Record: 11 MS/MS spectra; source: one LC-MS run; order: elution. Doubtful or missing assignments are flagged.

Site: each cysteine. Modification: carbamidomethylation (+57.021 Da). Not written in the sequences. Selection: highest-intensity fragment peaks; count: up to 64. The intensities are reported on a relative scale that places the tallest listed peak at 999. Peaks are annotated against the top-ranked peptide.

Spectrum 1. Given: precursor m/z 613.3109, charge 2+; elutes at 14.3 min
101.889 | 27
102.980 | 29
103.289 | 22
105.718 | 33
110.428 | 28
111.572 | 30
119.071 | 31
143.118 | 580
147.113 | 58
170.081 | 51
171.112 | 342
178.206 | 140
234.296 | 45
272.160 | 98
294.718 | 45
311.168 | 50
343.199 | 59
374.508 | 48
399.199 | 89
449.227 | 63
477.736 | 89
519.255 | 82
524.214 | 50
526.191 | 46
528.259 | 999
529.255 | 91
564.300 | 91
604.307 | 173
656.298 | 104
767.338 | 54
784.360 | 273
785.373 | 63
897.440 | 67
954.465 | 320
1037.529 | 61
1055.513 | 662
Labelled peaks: y1 +K (147.113) | y3 +HD (399.199) | y5 +QE (656.298) | y6 +Q (784.360) | y7 +L (897.440) | y7 2+ (449.227) | y8 +G (954.465) | y8 2+ (477.736) | y9 +T (1055.513) | y9 2+ (528.259) | b2 +AV (171.112) | b3 +T (272.160) | y6-NH3 (767.338) | y9-H2O 2+ (519.255) | b4-H2O (311.168) | a2 (143.118) | prec-H2O 2+ (604.307)
Assignment: AVTGLQQEHDK
Conf.: confident, 99%
Error: -2.1 ppm; Bond coverage: 7 of 10; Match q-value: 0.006; Residues whose order the peaks leave open: A1-V2, Q7-E8, H9-D10

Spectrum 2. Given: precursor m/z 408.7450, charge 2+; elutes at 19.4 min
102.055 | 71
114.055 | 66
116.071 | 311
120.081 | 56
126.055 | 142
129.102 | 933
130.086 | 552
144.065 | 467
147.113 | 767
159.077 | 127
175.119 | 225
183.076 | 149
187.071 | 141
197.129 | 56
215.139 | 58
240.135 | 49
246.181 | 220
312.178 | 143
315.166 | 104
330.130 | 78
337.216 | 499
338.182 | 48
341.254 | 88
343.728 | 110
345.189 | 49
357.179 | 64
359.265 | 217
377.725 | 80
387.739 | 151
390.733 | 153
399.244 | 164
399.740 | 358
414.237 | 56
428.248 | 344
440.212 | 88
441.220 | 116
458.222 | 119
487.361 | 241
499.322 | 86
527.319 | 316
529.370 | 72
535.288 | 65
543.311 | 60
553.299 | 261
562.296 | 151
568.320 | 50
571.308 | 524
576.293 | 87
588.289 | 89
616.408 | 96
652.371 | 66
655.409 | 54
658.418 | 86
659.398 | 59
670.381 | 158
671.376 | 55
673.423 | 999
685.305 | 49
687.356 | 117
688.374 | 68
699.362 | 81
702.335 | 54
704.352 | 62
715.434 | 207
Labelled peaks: y1 +K (147.113) | y2 +V (246.181) | y3 +I (359.265) | y6 +KEG (673.423) | y6 2+ (337.216) | b1 +[Acetyl]-T (144.065) | b4 +KEG (458.222) | b5 +I (571.308) | b6 +V (670.381) | y1-H2O (129.102) | y1-NH3 (130.086) | y3-H2O (341.254) | y5-H2O (527.319) | y6-H2O (655.409) | b4-H2O (440.212) | b5-H2O (553.299) | b6-H2O (652.371) | a1 (116.071) | a5 (543.311) | prec-H2O 2+ (399.740) | EG-CO internal (159.077) | EG internal (187.071) | KEG internal (315.166) | KEGI internal (428.248) | imm E (102.055)
Assignment: [Acetyl]-TKEGIVK
Conf.: probable, 85%
Error: +0.2 ppm; Bond coverage: 4 of 6; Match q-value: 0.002; Residues whose order the peaks leave open: K2-G4

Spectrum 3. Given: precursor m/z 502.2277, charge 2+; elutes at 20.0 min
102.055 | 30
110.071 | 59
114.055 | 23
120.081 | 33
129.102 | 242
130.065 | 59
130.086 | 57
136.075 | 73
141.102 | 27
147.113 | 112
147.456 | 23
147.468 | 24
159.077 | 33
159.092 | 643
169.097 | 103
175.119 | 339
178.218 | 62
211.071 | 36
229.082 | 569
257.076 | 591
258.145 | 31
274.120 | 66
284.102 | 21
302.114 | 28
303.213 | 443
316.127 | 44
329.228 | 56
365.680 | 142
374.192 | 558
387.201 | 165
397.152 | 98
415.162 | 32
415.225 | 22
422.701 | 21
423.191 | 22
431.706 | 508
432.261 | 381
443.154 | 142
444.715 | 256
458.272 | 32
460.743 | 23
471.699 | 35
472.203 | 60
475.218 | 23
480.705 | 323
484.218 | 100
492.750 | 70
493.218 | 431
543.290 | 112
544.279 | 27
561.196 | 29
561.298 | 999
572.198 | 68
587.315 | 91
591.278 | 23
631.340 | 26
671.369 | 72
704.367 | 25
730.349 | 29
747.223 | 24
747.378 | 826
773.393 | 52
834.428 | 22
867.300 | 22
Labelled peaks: y1 +R (175.119) | y2 +K (303.213) | y4 +EE (561.298) | y5 +W (747.378) | y5 2+ (374.192) | y6 2+ +D (431.706) | b2 +[Delta:H(2)C(2)]-DD (257.076) | b3 +W (443.154) | b4 +E (572.198) | y3-NH3 (415.225) | y4-H2O (543.290) | y5-NH3 (730.349) | y5-NH3 2+ (365.680) | y6-H2O 2+ (422.701) | y6-NH3 2+ (423.191) | a1 (114.055) | a2 (229.082) | a3 (415.162) | prec-H2O 2+ (493.218) | EK internal (258.145) | DW-CO internal (274.120) | DW internal (302.114) | WE internal (316.127) | imm E (102.055) | imm W (159.092)
Assignment: [Delta:H(2)C(2)]-DDWEEKR
Conf.: probable, 85%
Error: +0.2 ppm; Bond coverage: 6 of 6; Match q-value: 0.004; Residues whose order the peaks leave open: none

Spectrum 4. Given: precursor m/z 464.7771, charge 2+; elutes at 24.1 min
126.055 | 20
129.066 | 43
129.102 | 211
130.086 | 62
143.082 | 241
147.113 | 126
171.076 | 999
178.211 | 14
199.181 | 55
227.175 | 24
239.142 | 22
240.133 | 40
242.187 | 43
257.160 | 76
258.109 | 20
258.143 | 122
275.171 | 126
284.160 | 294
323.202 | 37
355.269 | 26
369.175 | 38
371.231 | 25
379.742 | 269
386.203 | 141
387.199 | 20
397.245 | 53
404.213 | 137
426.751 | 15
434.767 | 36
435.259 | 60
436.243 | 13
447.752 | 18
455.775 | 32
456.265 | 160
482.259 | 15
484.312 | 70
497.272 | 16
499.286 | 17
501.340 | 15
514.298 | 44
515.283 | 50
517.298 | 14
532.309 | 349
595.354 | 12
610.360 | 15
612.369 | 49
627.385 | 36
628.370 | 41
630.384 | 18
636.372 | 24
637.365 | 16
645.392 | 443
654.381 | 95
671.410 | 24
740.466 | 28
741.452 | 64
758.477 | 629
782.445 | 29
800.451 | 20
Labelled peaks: y1 +K (147.113) | y2 +Q (275.171) | y3 +E (404.213) | y4 +K (532.309) | y5 +L (645.392) | y5 2+ (323.202) | y6 +L (758.477) | y6 2+ (379.742) | b1 +[Acetyl]-Q (171.076) | b2 +L (284.160) | b3 +L (397.245) | b5 +KE (654.381) | b6 +Q (782.445) | y1-H2O (129.102) | y1-NH3 (130.086) | y2-H2O (257.160) | y2-NH3 (258.143) | y3-H2O (386.203) | y4-H2O (514.298) | y4-NH3 (515.283) | y5-H2O (627.385) | y5-NH3 (628.370) | y6-H2O (740.466) | y6-NH3 (741.452) | y6-NH3 2+ (371.231) | b5-H2O (636.372) | a1 (143.082) | prec-H2O 2+ (455.775) | prec-NH3 2+ (456.265) | LL-CO internal (199.181) | LL internal (227.175) | LK internal (242.187) | EQ internal (258.109) | LLK internal (355.269) | LLKE internal (484.312) | LKEQ internal (499.286)
Assignment: [Acetyl]-QLLKEQK
Conf.: probable, 90%
Error: +0.8 ppm; Bond coverage: 6 of 6; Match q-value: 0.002; Residues whose order the peaks leave open: none

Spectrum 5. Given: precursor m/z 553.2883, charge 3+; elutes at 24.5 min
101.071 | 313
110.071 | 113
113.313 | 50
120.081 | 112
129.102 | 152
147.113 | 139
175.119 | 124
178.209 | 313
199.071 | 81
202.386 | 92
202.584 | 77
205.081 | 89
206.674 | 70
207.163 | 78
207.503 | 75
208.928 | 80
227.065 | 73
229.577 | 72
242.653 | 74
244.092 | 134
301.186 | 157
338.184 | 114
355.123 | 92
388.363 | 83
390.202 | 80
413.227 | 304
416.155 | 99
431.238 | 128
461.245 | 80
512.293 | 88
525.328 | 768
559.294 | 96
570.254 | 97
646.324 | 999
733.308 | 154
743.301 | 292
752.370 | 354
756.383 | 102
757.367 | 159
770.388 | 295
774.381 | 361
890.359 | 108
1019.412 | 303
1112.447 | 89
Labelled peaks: y1 +R (175.119) | y3 +QQ (431.238) | y4 +Q (559.294) | y5 +S (646.324) | y6 +Q (774.381) | b3 +ISH (338.184) | b7 (770.388) | y3-H2O (413.227) | y6-H2O (756.383) | y6-NH3 (757.367) | b7-H2O (752.370) | imm Q (101.071) | imm H (110.071) | imm F (120.081)
Assignment: ISHPFSTLQSQQQR as its M+1 isotope
Conf.: confident, 99%
Bond coverage: 7 of 13; Residues whose order the peaks leave open: I1-H3, P4-T7

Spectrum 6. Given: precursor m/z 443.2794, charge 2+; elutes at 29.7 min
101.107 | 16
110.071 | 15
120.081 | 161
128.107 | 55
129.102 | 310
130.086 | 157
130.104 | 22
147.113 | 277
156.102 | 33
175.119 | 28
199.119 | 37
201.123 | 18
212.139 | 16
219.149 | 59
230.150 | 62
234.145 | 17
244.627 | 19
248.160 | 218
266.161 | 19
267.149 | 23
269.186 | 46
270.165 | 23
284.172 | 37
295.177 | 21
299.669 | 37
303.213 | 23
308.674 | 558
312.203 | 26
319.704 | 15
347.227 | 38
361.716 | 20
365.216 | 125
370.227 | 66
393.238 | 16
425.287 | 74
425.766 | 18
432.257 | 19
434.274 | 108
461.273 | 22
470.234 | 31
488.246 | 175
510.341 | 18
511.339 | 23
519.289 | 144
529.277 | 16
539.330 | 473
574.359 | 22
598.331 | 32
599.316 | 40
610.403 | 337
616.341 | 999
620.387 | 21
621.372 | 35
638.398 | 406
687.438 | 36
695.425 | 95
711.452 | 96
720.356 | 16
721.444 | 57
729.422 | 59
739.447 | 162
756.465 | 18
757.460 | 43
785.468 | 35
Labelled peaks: y1 +K (147.113) | y2 +T (248.160) | y3 +V (347.227) | y4 +N (461.273) | y5 +L (574.359) | y6 +I (687.438) | b1 +[Acetyl]-R (199.119) | b2 +I (312.203) | b3 +L (425.287) | b4 +N (539.330) | b4 2+ (270.165) | b5 +V (638.398) | b5 2+ (319.704) | b6 +T (739.447) | b6 2+ (370.227) | y1-H2O (129.102) | y1-NH3 (130.086) | y2-H2O (230.150) | b2-NH3 (295.177) | b5-H2O (620.387) | b5-NH3 (621.372) | b6-NH3 2+ (361.716) | a4 (511.339) | a5 (610.403) | a6 (711.452) | prec-H2O 2+ (434.274) | imm K (101.107) | y1-H2O isotope (130.104)
Assignment: [Acetyl]-RILNVTK
Conf.: possible, 45%
Also possible: [Acetyl]-RIINVTK (possible, 45%)

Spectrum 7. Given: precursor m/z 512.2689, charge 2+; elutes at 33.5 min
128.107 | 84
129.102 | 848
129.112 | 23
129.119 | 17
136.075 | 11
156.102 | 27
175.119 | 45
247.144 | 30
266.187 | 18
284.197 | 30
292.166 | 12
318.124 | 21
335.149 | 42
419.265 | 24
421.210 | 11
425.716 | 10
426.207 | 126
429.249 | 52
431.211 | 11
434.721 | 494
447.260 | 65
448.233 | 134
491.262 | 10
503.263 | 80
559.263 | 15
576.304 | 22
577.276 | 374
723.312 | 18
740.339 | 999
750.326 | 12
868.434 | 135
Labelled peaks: y1 +R (175.119) | y2 +C (335.149) | y3 +L (448.233) | y4 +E (577.276) | y5 +Y (740.339) | y6 +K (868.434) | y6 2+ (434.721) | b1 +[Acetyl]-L (156.102) | b2 +K (284.197) | b3 +Y (447.260) | b4 +E (576.304) | y2-NH3 (318.124) | y3-NH3 (431.211) | y4-H2O (559.263) | y5-NH3 (723.312) | y6-H2O 2+ (425.716) | y6-NH3 2+ (426.207) | b2-H2O (266.187) | b3-H2O (429.249) | a1 (128.107) | a3 (419.265) | prec-H2O 2+ (503.263) | KY internal (292.166) | KYE internal (421.210) | imm R (129.112) | imm Y (136.075)
Assignment: [Acetyl]-LKYELCR
Conf.: probable, 90%
Error: +1.3 ppm; Bond coverage: 6 of 6; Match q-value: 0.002; Residues whose order the peaks leave open: none

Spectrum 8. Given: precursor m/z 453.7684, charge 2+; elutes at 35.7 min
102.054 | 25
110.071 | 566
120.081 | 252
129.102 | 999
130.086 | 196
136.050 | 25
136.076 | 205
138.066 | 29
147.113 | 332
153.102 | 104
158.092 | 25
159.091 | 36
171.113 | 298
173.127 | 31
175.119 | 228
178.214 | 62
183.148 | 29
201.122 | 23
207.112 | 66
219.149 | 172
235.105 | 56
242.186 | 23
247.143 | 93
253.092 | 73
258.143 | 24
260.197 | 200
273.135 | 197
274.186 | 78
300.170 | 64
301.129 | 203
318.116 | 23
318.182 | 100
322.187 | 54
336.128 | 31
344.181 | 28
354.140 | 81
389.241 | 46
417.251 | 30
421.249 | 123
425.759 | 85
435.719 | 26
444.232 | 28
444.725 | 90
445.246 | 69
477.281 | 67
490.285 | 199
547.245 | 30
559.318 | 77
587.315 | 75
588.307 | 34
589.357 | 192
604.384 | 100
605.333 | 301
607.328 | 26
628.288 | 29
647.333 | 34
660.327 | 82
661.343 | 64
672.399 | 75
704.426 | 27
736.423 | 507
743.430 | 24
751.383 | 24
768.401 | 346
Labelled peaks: y1 +K (147.113) | y2 +L (260.197) | y3 +E (389.241) | y4 +T (490.285) | y5 +V (589.357) | y6 +F (736.423) | b1 +[Acetyl]-K (171.113) | b2 +F (318.182) | b3 +V (417.251) | b5 +TE (647.333) | y1-H2O (129.102) | y1-NH3 (130.086) | y2-H2O (242.186) | b2-H2O (300.170) | TEL internal (344.181) | imm E (102.054) | imm F (120.081)
Assignment: [Acetyl]-KFVTELK
Conf.: probable, 90%
Error: +0.0 ppm; Bond coverage: 6 of 6; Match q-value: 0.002; Residues whose order the peaks leave open: none

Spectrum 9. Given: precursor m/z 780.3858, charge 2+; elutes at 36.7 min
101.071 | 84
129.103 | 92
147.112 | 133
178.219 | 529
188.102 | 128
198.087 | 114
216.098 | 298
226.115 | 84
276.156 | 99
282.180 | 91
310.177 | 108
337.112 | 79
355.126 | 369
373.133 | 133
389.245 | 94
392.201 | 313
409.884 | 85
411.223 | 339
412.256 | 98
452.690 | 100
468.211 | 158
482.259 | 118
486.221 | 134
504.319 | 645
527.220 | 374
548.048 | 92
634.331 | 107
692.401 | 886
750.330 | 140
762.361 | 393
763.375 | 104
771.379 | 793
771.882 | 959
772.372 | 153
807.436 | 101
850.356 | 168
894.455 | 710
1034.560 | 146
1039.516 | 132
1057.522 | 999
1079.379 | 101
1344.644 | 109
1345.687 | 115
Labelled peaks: y1 +K (147.112) | y2 +Y (310.177) | y3 +T (411.223) | y4 +A (482.259) | y6 +PL (692.401) | y7 +D (807.436) | y8 +S (894.455) | y9 +Y (1057.522) | y12 +SSL (1344.644) | b2 +QS (216.098) | y1-H2O (129.103) | y9-H2O (1039.516) | b2-H2O (198.087) | b4-NH3 (373.133) | b5-NH3 (486.221) | b8-H2O (850.356) | a1 (101.071) | a2 (188.102) | prec-H2O 2+ (771.379) | prec-NH3 2+ (771.882) | PLA internal (282.180)
Assignment: QSSSLYSDPLATYK
Conf.: confident, 99%
Error: +3.6 ppm; Bond coverage: 9 of 13; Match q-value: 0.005; Residues whose order the peaks leave open: Q1-S2, S3-L5, P9-L10

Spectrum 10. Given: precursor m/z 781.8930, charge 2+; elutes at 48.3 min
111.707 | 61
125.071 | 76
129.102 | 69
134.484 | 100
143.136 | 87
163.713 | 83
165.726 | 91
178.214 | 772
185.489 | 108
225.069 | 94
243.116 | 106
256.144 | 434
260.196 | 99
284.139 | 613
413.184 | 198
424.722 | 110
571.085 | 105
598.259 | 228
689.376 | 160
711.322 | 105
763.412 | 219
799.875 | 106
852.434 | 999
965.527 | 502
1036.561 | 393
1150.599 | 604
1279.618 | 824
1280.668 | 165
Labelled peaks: y6 (689.376) | y7 +Y (852.434) | y8 +I (965.527) | y9 +A (1036.561) | y10 +N (1150.599) | b2 +PW (284.139) | b3 +E (413.184) | b5 +NA (598.259) | a2 (256.144)
Assignment: PWENAIYCLAVAR
Conf.: confident, 99%
Error: +0.2 ppm; Bond coverage: 6 of 12; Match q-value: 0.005; Specificity: one end was not made by the enzyme; Residues whose order the peaks leave open: P1-W2, C8-R13

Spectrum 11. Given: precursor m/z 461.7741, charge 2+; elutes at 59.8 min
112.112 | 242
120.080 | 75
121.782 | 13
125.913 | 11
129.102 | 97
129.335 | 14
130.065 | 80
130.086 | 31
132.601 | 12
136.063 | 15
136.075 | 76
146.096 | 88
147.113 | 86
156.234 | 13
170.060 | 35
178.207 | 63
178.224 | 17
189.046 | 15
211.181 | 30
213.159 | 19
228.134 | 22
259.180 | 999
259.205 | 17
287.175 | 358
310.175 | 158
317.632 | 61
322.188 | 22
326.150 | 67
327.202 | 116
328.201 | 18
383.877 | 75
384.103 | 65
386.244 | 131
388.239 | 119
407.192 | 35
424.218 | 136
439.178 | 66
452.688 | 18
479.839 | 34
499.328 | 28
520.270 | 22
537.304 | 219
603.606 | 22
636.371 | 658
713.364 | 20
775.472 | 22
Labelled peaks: none made
Assignment: no confident match

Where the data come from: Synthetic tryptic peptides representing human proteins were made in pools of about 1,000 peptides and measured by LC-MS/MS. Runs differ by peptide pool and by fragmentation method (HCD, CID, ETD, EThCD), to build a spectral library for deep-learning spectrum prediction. The peptide ions were fragmented by HCD; the mass spectrometer was Orbitrap Fusion ETD. Material: synthetic peptides.